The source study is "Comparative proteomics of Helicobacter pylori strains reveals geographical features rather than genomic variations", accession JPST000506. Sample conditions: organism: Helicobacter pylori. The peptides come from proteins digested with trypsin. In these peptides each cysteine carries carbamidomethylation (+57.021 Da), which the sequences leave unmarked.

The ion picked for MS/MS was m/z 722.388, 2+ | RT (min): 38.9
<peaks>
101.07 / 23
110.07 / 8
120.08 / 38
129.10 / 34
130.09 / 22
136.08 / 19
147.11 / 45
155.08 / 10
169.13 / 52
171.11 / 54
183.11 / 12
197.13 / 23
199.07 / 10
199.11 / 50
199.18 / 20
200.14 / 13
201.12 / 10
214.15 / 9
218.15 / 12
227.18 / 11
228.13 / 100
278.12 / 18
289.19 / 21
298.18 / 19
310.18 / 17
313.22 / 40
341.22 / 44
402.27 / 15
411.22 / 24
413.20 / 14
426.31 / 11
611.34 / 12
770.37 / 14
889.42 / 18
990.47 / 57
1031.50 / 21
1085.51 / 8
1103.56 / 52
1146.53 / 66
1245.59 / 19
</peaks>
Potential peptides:
* GGIILTNDEEIAAK - 0.50
* GGLILTNDEEIAAK - 0.50
I/L variants: identical fragment masses.
Precursor neutral mass: 1442.761 Da
Peak annotations for the first candidate: 228.13 = b3+; 990.47 = y9+; 1103.56 = y10+; 147.11 = y1+; 341.22 = b4+; 313.22 = a4+; 129.10 = y1-H2O+; 130.09 = y1-NH3+; 289.19 = y3+; 889.42 = y8+; 402.27 = y4+; 200.14 = a3+; 218.15 = y2+; 201.12 = y2-NH3+